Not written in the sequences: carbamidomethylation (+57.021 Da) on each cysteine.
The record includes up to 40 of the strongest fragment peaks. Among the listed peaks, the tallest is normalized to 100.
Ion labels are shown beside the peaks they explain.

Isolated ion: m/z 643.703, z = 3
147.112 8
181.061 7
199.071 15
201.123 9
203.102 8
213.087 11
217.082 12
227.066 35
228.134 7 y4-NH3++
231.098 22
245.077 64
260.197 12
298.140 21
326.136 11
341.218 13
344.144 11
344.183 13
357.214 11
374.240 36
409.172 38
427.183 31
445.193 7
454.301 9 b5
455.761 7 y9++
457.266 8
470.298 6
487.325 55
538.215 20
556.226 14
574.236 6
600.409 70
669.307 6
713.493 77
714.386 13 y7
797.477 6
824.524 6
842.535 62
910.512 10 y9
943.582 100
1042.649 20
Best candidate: VLLAGHLDTVPVAGNLPSR
Confidence: low
Measured neutral mass: 1928.087 Da
Likely also present: EDVTEIILNLK/2 at m/z 643.86, with y1 147.112 | b2 245.077 | y2 260.197 | b3 344.144 | y3 374.240 | b4 445.193 | y4 487.325 | b5 574.236 | y5 600.409 | y6 713.493 | y7 842.535 | y8 943.582 | y9 1042.649

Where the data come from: The sample was prepared from Mycobacterium tuberculosis H37Rv. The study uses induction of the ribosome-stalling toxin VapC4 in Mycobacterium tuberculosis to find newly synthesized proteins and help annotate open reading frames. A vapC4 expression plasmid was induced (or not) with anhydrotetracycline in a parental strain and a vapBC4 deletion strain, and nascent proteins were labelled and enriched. Digestion protease: trypsin. These spectra were measured on Orbitrap Eclipse.